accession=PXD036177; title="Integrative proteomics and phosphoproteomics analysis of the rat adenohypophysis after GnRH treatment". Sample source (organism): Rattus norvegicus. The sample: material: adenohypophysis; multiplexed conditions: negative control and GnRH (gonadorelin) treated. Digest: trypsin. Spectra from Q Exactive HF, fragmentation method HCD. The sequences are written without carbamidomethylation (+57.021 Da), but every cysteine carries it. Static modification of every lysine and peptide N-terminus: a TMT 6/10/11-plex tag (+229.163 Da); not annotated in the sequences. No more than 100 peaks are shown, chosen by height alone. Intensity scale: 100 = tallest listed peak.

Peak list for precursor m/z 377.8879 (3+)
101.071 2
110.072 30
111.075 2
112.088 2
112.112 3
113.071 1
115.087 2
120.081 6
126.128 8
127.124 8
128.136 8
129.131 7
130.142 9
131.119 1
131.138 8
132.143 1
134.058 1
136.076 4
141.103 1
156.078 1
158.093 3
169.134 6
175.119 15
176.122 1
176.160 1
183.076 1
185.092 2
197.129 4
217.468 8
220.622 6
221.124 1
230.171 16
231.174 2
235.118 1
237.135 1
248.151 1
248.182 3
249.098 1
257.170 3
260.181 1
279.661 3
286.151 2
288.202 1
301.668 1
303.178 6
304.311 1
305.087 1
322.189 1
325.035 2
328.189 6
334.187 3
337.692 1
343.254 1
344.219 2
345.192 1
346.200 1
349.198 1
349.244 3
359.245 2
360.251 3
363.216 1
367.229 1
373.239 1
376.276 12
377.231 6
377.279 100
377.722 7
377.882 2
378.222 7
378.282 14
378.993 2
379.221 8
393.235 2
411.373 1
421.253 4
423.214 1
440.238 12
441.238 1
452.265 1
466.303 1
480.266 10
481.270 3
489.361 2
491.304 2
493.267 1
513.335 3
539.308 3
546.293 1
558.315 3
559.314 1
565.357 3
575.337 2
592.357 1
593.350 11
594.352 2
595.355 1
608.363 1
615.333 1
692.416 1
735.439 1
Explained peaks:
ion	m/z
y1	175.119
y2	303.178
y3	440.238
y3++	220.622
y4	539.308
b1	393.235
b2	480.266
b3	593.350
b4	692.416
y1-NH3	158.093
y2-NH3	286.151
y3-NH3	423.214
b3-H2O	575.337
a3	565.357
VH internal	237.135
imm(Q)	101.071
imm(H)	110.072
imm(R-NH3)	112.088
imm(Y)	136.076
whole tag	230.171
tag reporter	126.128
tag reporter	127.124
tag reporter	128.136
tag reporter	129.131
tag reporter	130.142
tag reporter	131.138
imm(H) isotope	111.075
tag reporter isotope	132.143
y1 isotope	176.122
y3++ isotope	221.124
whole tag isotope	231.174
y3 isotope	441.238
b2 isotope	481.270
b3 isotope	594.352
b3 2nd isotope	595.355
Suggested sequence: YSLVHQR (confidence 99%)
Modifications: only the fixed ones; Chemical formula: C48[13C]4H83N14[15N]O13; Calculated monoisotopic mass: 1130.6399 Da; Precursor error: +1.7 ppm; Explained intensity: 42%; Cleavages seen: 6 of 6; Protein: FYVE and coiled-coil domain-containing protein 1 (Fyco1, D3Z9D2); Taxon: Rattus norvegicus